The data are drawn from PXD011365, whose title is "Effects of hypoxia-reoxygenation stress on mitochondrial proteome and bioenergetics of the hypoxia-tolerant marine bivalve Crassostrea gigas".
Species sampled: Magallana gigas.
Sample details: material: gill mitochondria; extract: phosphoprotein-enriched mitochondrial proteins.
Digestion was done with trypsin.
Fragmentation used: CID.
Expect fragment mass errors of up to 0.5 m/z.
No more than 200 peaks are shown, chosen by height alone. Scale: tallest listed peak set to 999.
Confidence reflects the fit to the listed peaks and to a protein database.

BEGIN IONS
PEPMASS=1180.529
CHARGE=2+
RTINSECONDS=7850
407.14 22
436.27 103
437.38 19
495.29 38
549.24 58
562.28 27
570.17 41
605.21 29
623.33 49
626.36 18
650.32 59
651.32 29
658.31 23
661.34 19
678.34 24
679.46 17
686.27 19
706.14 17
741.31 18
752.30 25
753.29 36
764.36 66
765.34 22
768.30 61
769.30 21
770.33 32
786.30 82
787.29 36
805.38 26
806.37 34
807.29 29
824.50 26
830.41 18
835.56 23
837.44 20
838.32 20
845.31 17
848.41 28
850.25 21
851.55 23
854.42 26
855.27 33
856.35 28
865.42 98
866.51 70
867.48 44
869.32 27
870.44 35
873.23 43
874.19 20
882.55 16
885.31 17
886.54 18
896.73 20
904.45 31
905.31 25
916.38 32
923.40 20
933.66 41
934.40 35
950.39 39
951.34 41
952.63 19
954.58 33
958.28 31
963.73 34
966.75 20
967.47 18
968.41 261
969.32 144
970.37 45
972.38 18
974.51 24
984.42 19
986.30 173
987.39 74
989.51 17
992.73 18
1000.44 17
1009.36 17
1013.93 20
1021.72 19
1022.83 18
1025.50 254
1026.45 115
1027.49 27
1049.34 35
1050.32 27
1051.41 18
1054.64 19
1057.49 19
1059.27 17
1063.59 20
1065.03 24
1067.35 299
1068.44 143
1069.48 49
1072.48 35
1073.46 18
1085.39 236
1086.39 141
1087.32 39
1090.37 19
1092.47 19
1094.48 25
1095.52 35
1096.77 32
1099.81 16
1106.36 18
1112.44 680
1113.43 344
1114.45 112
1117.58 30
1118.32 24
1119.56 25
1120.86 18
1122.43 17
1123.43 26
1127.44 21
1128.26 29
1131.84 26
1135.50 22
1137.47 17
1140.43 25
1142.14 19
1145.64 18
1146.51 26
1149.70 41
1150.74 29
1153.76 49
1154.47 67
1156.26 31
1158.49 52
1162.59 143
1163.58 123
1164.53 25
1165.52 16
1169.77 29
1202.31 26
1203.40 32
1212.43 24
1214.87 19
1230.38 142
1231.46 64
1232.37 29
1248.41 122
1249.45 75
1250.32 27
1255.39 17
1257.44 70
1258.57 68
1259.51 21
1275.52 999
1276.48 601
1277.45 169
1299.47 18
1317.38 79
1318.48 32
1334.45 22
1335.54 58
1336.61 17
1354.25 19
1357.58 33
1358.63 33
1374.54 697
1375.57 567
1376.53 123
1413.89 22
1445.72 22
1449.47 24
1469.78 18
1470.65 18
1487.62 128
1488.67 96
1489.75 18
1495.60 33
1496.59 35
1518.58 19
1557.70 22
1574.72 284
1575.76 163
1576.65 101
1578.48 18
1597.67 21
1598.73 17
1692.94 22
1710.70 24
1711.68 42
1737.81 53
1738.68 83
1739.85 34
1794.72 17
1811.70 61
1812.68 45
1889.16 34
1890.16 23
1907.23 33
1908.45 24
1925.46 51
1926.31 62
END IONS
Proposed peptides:
* TDYDQYSIVYSC(+57.02)TNTLFNR 0.99
Mods: carbamidomethylation on C12; Chemical formula: C103H150N26O36S; Calculated monoisotopic mass: 2359.0427 Da; Share of listed intensity explained: 62%; Cleavages seen: 12 of 18; Neutral mass: 2359.043 Da
Annotated peaks: y3 +FNR (436.27); y4 +L (549.24); y5 +T (650.32); y6 +N (764.36); y7 +T (865.42); y8 +C(+57.02) (1025.50); y9 +S (1112.44); y10 +Y (1275.52); y11 +V (1374.54); y12 +I (1487.62); y13 +S (1574.72); y14 +Y (1737.81); b6 (786.30); b7 +S (873.23); b8 +I (986.30); b9 +V (1085.39); b10 +Y (1248.41); b11 +S (1335.54); b12 +C(+57.02) (1495.60); b14 +TN (1710.70); b15 +T (1811.70); y9-H2O (1094.48); y11-NH3 (1357.58); y13-NH3 (1557.70); b5-H2O (605.21); b6-H2O (768.30); b7-H2O (855.27); b8-H2O (968.41); b9-H2O (1067.35); b10-H2O (1230.38); a8 (958.28); y3 M+1 (437.38); y5 M+1 (651.32); y6 M+1 (765.34); b6 M+1 (787.29); y7 M+1 (866.51); b7 M+1 (874.19); b8 M+1 (987.39); y8 M+1 (1026.45); b9-H2O M+1 (1068.44); b9 M+1 (1086.39); y9 M+1 (1113.43); b10 M+1 (1249.45); y10 M+1 (1276.48); b11 M+1 (1336.61); y11-NH3 M+1 (1358.63); y11 M+1 (1375.57); y12 M+1 (1488.67); b12 M+1 (1496.59); y13 M+1 (1575.76); b15 M+1 (1812.68)